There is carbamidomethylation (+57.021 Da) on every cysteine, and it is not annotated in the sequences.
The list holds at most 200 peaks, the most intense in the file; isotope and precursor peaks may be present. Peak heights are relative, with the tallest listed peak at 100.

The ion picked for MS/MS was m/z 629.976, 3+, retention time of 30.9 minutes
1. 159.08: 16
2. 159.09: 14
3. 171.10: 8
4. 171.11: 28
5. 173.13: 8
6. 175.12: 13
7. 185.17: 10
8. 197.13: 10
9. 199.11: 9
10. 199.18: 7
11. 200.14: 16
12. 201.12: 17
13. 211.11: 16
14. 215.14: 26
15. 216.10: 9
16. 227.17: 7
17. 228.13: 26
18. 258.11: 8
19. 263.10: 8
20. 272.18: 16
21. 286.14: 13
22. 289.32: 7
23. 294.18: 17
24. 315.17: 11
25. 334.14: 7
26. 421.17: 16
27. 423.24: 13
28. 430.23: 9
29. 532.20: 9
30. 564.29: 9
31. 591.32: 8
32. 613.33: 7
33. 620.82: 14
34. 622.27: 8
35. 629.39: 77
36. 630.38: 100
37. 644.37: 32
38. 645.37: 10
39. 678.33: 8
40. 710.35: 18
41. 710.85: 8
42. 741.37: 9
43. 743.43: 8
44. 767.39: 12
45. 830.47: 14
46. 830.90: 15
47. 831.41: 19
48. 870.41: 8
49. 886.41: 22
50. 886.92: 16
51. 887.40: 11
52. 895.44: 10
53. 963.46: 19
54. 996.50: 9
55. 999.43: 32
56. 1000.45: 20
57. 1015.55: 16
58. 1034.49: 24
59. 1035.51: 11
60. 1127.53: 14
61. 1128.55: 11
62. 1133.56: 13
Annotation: y2 +FK at 294.18, y6 at 741.37, y7 +E at 870.41, y8 +E at 999.43, y9 +K at 1127.53, y10^2 +I at 620.82, y11^2 +D at 678.33, y14^2 +SAF at 830.90, b2 +VQ at 228.13, b3 +S at 315.17, y3-18 at 423.24, y15-17^2 at 886.41, b2-17 at 211.11, a2 at 200.14, int. AFD at 334.14
Peptide call: VQSAFDIKEEGNEFFK, 99%
Calculated mass: 1886.9050 Da
Observed mass: 1886.906 Da
Order not shown by the fragments: V1-Q2, A4-F5, G11-F14, F15-K16

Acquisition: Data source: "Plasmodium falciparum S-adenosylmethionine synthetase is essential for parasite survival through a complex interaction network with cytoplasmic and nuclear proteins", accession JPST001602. The sample: organism: Plasmodium falciparum; strain: NF54; extract: streptavidin pull-down of biotinylated proteins; method: nanoLC-MS/MS Orbitrap Exploris 480 DDA positive mode. The protease here was trypsin. The experiment used HCD for fragmentation.